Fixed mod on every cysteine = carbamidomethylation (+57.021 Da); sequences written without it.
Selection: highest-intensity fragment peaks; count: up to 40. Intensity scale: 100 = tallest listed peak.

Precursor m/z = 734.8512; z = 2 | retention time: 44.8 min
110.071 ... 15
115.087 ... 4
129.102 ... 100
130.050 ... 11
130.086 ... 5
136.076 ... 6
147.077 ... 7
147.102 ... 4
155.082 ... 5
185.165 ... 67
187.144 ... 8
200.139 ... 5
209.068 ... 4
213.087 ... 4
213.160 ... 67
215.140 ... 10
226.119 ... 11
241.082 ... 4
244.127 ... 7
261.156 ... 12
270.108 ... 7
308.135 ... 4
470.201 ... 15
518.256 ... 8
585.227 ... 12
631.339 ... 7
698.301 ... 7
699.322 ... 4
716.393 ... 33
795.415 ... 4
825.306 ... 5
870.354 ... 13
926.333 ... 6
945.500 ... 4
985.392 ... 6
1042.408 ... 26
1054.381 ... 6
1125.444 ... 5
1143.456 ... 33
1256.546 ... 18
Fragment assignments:
110.07: immonium H
185.17: a2
187.14: internal IT-CO
213.16: b2
215.14: internal IT
470.20: y4
585.23: y5
698.30: y6
870.35: y8
985.39: y9
1042.41: y10
1125.44: y11-H2O
1143.46: y11
1256.55: y12
Rank 1: IVITGDGDIDHDQA, probability 99%
Monoisotopic mass: 1467.6842 Da; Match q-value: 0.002; From protein: Band 4.1-like protein 2 (EPB41L2, O43491); Protein positions: 958-971; Organism: Homo sapiens; Observed mass: 1467.688 Da; Order taken from the database: I1-V2, G7-D8, H11-A14

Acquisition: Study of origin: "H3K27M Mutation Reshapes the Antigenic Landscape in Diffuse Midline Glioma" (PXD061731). The sample material stems from Homo sapiens. Experimental condition: strain: BT245; material: cells; genotype: H3K27M knockout (mutant H3F3A allele disrupted); health: diffuse midline glioma, H3K27-altered; treatment: untreated; medium: tumour stem medium; extract: HLA class I immunoprecipitation (W6/32). Note that the peptides were measured with no protease digestion. Mass spectrometer Orbitrap Exploris 480, fragmentation HCD.